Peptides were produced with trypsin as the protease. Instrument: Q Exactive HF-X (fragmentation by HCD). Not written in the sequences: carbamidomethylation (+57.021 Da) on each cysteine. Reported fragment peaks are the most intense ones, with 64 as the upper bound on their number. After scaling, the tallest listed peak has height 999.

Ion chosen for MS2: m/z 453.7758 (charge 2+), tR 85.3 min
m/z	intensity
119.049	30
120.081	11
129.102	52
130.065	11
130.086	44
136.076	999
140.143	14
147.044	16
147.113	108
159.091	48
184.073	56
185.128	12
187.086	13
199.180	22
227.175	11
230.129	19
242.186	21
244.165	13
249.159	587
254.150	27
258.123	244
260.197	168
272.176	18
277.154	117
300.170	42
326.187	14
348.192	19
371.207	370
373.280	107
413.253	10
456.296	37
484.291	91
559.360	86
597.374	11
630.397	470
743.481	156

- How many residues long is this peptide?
  Residue count: 7.

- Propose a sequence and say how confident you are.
  YLAWLIK - confident

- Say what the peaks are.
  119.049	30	unassigned
120.081	11	unassigned
129.102	52	y1-H2O
130.065	11	unassigned
130.086	44	y1-NH3
136.076	999	immonium Y
140.143	14	unassigned
147.044	16	unassigned
147.113	108	y1
159.091	48	immonium W
184.073	56	unassigned
185.128	12	int(LA)
187.086	13	unassigned
199.180	22	int(LI-CO)
227.175	11	int(LI)
230.129	19	int(AW-CO)
242.186	21	y2-H2O
244.165	13	unassigned
249.159	587	a2
254.150	27	unassigned
258.123	244	int(AW)
260.197	168	y2
272.176	18	int(WL-CO)
277.154	117	b2
300.170	42	int(WL)
326.187	14	unassigned
348.192	19	b3
371.207	370	int(LAW)
373.280	107	y3
413.253	10	int(WLI)
456.296	37	unassigned
484.291	91	int(LAWL)
559.360	86	y4
597.374	11	unassigned
630.397	470	y5
743.481	156	y6

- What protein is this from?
  Alpha-aminoadipate reductase (A0A0F7SEP1), residues 1400 to 1406.

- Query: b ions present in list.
  b2 and b3.